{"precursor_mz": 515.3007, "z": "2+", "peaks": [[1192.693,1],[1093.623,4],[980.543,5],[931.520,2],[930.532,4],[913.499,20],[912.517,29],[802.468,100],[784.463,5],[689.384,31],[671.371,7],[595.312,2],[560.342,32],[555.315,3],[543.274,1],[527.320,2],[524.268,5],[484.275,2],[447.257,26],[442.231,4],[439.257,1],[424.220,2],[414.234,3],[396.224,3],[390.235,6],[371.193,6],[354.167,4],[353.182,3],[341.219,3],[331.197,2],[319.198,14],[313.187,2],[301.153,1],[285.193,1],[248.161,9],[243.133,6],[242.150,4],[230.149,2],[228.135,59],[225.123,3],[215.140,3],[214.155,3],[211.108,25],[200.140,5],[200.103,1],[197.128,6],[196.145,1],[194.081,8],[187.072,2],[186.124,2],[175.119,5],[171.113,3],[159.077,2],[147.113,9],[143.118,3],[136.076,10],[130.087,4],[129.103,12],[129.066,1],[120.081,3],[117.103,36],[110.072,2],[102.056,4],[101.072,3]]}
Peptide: VQLELGAATK - very strong
Mods: none
Precursor error: +0.2 ppm
Bonds covered: 9 of 9
Source protein: Sodium stibogluconate resistance protein (Tb07.27E10.660, Q57ZF5)
Protein's organism: Trypanosoma brucei
Precursor neutral mass: 1028.587 Da
Peptide ends: one end was not made by the enzyme
Fragment assignments: 802.468 -> y8, 228.135 -> b2, 560.342 -> y6, 689.384 -> y7, 912.517 -> y9-H2O, 447.257 -> y5, 211.108 -> b2-NH3, 913.499 -> y9-NH3, 319.198 -> y3, 129.103 -> y1-H2O, 248.161 -> y2, 147.113 -> y1, 671.371 -> y7-H2O, 243.133 -> int LE, 390.235 -> y4, 371.193 -> int QLE, 784.463 -> y8-H2O, 200.140 -> a2, 242.150 -> int QL, 930.532 -> y9, 102.056 -> imm(E), 130.087 -> y1-NH3, 341.219 -> b3, 353.182 -> int QLE-H2O, 215.140 -> int LE-CO, 101.072 -> imm(Q), 225.123 -> int LE-H2O, 214.155 -> int QL-CO, 171.113 -> int LG, 143.118 -> int LG-CO, 484.275 -> int QLEL, 230.149 -> y2-H2O, 313.187 -> int LGAA, 301.153 -> int GAAT, 129.066 -> int GA, 200.103 -> int GAA

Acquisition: The sample was prepared from Trypanosoma brucei. The sample: material: cells; time: bloodstream form. Proteolysis was carried out with trypsin. Mass spectrometer: Q Exactive. Charge deconvolution was applied to those fragments whose charge was readable.